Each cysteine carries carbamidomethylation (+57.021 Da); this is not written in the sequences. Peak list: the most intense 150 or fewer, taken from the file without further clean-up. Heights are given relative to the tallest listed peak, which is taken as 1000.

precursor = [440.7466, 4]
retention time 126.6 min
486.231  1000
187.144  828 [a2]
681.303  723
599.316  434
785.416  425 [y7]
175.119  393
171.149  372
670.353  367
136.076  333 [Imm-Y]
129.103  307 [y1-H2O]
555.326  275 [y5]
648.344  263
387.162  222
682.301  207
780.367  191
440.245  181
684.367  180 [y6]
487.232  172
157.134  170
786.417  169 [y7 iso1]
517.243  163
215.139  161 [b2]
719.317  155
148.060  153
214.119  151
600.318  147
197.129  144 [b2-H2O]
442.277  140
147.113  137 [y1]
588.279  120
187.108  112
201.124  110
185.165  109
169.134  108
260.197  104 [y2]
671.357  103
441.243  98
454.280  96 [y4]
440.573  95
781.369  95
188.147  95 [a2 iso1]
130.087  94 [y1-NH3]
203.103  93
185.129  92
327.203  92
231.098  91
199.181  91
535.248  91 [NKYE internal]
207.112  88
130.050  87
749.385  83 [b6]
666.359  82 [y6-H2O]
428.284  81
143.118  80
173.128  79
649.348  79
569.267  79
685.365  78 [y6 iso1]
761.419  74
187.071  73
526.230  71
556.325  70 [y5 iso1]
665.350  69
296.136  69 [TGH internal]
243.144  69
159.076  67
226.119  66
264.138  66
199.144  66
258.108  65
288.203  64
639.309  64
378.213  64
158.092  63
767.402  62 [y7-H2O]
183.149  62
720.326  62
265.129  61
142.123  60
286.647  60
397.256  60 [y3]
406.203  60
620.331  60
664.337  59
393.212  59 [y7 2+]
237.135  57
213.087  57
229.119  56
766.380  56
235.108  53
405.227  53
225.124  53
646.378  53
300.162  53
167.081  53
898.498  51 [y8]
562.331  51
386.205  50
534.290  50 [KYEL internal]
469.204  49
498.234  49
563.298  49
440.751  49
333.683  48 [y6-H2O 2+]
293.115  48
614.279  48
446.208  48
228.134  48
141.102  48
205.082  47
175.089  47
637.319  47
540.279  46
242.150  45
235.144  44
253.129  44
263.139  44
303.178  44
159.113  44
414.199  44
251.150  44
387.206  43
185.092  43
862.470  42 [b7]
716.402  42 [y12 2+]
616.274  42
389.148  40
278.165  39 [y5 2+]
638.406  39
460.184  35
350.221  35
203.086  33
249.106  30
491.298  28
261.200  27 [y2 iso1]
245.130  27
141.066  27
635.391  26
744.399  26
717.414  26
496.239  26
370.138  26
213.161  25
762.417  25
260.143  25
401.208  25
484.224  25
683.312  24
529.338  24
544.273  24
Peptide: TINKYELITETGHLK - 99%
Molecular formula: C79H130N20O25
Monoisotopic mass: 1758.9516 Da
Share of listed intensity explained: 27%

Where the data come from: The sample was digested using trypsin. Instrument used: Q Exactive. Fragmentation used: HCD.